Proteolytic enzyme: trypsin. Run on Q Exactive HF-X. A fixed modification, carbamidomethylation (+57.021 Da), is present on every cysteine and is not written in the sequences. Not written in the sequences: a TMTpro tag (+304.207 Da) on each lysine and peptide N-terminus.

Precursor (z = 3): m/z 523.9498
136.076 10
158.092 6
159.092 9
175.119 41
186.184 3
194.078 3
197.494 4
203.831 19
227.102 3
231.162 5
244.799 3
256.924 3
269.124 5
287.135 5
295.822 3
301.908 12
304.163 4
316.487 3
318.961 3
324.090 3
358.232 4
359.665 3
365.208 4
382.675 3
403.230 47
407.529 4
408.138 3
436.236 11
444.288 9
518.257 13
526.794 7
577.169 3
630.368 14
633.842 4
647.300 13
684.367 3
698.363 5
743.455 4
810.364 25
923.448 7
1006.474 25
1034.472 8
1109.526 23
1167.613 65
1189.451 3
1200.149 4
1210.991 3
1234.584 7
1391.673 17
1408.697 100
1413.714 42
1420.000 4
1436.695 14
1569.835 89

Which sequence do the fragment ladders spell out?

Precursor m/z 523.9498 at 3+ works out to 1568.828 Da neutral mass.

y series | from C-terminus | start H2O + H+ (19.018):
y1 175.119: +156.101 = R
y2 304.163: +129.044 = E
y3 403.230: +99.067 = V
y4 518.257: +115.027 = D
y5 647.300: +129.043 = E
y6 810.364: +163.064 = Y
y7 923.448: +113.084 = L/I
y8 1109.526: +186.078 = W
Between the last y ion and the whole peptide (MH+): 460.31 = R with the terminal +304.21

matched_peptide = RWIYEDVER; calculated_mass = 1568.827 Da. The steps do not tell L from I, so the letters chosen there are not shown by the ladders.

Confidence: 99%
Annotation: 136.076 [imm. Y]; 158.092 [y1-NH3]; 159.092 [imm. W]; 175.119 [y1]; 231.162 [b1^2]; 287.135 [y2-NH3]; 304.163 [y2]; 403.230 [y3]; 408.138 [YED internal]; 518.257 [y4]; 526.794 [b5^2]; 630.368 [b2-NH3]; 633.842 [b7^2]; 647.300 [y5]; 698.363 [b8^2]; 743.455 [b3-NH3]; 810.364 [y6]; 923.448 [y7]; 1109.526 [y8]; 1167.613 [b6]; 1569.835 [precursor]